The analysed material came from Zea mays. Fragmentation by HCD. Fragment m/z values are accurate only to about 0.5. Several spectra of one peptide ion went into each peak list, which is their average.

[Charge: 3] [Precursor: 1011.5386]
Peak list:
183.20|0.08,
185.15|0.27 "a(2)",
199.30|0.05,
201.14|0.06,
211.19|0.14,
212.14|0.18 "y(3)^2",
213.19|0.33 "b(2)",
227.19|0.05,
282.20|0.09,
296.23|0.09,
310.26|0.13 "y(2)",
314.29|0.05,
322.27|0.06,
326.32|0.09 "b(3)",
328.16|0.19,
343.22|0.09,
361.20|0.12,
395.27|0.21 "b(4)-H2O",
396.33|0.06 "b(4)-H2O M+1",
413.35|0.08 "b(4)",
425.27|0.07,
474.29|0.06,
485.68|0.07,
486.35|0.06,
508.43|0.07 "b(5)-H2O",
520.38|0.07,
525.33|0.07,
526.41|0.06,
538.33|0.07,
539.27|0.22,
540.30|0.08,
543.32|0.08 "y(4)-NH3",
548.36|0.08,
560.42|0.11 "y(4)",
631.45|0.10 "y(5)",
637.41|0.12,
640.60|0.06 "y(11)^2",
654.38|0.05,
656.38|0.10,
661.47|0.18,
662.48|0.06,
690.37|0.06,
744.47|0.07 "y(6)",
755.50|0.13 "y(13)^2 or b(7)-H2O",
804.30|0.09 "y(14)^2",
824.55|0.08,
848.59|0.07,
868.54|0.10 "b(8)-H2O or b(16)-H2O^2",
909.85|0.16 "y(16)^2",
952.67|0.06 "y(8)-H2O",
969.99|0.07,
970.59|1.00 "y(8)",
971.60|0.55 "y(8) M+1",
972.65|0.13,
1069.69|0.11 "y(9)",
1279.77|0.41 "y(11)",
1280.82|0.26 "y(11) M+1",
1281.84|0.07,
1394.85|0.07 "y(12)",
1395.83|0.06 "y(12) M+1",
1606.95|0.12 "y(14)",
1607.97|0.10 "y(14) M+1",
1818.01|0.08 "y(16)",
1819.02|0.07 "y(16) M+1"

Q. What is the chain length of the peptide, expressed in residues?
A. 27 residues.

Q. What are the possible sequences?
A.
#1 VLLSIC[Carbamidomethyl]SLLTDPNPDDPLVPEIAHLYK [0.99]

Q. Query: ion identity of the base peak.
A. The annotation at m/z 970.59 is y(8), which stands for the last 8 residues (PEIAHLYK), charge 1+.